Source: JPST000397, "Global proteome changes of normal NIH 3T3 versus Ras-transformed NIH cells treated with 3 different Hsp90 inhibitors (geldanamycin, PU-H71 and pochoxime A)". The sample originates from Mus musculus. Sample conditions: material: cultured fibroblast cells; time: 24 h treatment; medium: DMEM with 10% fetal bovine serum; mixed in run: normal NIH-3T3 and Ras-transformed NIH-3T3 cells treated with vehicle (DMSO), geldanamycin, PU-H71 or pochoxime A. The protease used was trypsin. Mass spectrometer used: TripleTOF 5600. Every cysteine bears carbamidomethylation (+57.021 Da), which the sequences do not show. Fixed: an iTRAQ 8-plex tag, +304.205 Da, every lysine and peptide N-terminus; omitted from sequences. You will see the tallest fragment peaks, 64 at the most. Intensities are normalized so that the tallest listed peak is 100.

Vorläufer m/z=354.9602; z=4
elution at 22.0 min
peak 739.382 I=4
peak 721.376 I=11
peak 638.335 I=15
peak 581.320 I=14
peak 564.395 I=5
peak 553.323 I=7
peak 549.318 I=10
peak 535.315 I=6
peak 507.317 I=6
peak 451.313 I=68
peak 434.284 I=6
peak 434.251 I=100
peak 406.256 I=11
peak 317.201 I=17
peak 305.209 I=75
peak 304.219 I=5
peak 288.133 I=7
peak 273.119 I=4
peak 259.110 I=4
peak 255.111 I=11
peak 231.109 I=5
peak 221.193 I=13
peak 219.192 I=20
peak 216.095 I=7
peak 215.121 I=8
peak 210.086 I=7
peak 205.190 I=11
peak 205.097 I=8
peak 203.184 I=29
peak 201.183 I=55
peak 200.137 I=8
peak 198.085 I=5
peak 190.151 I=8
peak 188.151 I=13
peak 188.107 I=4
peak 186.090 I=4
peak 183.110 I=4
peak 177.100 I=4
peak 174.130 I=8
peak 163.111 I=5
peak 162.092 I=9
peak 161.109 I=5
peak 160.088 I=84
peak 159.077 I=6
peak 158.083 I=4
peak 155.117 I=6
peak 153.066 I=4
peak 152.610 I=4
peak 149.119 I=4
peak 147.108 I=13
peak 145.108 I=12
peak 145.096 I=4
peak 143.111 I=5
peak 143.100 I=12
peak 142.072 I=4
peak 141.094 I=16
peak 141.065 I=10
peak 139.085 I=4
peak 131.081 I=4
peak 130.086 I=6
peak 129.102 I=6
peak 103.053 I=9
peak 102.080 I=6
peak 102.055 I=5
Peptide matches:
1. EFGTNIK (confident, 99%)
Monoisotopic mass: 1415.8234 Da | Precursor error: -8.2 ppm | Intensity explained: 38% | Protein: Endoplasmin (Hsp90b1, P08113) | Organism: Mus musculus | Order not shown by the fragments: none
Assigned peaks:
  451.313 y1
  564.395 y2
  434.251 b1
  581.320 b2
  638.335 b3
  739.382 b4
  434.284 y1-NH3
  721.376 b4-H2O
  406.256 a1
  553.323 a2
  102.055 E immonium
  305.209 tag ion